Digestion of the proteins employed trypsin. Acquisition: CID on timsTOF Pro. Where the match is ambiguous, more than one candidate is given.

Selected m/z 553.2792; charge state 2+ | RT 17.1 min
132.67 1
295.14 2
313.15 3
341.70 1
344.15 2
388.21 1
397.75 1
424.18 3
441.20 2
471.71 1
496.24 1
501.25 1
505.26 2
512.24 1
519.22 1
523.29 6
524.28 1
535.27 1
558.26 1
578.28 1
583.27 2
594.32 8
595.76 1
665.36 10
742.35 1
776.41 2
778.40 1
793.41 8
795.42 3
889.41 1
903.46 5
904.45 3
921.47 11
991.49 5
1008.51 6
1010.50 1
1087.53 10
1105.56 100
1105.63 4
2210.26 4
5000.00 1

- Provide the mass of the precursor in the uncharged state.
  The expression (m/z − 1.00728) × 2 evaluates to 1104.544 Da.

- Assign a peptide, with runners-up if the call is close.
  PSQQAASAFAK
Conf.: 0.99

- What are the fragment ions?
  295.14 [b3-H2O], 313.15 [b3], 388.21 [y8-H2O^2], 424.18 [b4-NH3], 441.20 [b4], 496.24 [y10-NH3^2], 512.24 [b5], 523.29 [y5], 583.27 [b6], 594.32 [y6], 665.36 [y7], 793.41 [y8], 903.46 [y9-H2O], 904.45 [y9-NH3], 921.47 [y9], 991.49 [y10-NH3], 1008.51 [y10], 1105.56 [precursor]

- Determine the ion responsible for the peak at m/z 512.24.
  m/z 512.24 is assigned as b5, that is, the first 5 residues (PSQQA), charge 1+.